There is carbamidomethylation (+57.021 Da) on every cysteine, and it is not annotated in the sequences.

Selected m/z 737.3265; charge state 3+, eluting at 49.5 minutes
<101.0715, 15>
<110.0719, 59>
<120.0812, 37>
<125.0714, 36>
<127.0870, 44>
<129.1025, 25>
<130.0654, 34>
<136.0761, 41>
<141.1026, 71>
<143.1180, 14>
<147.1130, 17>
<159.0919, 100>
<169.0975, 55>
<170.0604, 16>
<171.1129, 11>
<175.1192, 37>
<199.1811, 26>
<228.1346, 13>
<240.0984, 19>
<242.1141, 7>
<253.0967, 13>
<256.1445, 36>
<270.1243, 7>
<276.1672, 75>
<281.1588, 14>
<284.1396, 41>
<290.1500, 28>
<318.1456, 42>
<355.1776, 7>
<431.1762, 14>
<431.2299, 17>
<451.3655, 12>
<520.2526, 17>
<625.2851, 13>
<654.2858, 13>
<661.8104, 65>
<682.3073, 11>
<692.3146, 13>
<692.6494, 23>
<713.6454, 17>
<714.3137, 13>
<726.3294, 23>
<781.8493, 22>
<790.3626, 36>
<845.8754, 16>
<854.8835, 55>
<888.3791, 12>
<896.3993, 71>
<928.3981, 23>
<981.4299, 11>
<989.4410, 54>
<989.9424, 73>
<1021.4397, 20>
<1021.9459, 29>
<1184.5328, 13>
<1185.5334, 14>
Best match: APWM(+15.99)EQEGPEYWERETR [firm]
Calculated monoisotopic mass: 2208.9535 Da; Precursor mass error: +1.9 ppm; Stretches of unproven order: G8-E10, Y11-E13, R14-E15
Fragment matches: 175.1192 [y1] | 276.1672 [y2] | 281.1588 [y4^2] | 520.2526 [y7^2] | 661.8104 [y10^2] | 726.3294 [y11^2] | 790.3626 [y12^2] | 854.8835 [y13^2] | 928.3981 [y14^2] | 1021.4397 [y15^2] | 713.6454 [y16^3] | 169.0975 [b2] | 355.1776 [b3] | 781.8493 [y12-NH3^2] | 845.8754 [y13-H2O^2] | 896.3993 [y14-CH4SO^2] | 989.4410 [y15-CH4SO^2] | 141.1026 [a2] | 256.1445 [int(PW-CO)] | 284.1396 [int(PW)] | 431.1762 [int(PWM(+15.99))] | 101.0715 [immonium Q] | 136.0761 [immonium Y] | 159.0919 [immonium W] | 989.9424 [y15-CH4SO^2 iso1] | 1021.9459 [y15^2 iso1]

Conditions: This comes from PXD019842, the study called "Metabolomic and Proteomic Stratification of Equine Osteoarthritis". Origin (species): Equus caballus. Sample conditions: material: synovial fluid; extract: ProteoMiner depleted. Digestion was done with trypsin. Instrument = Q Exactive.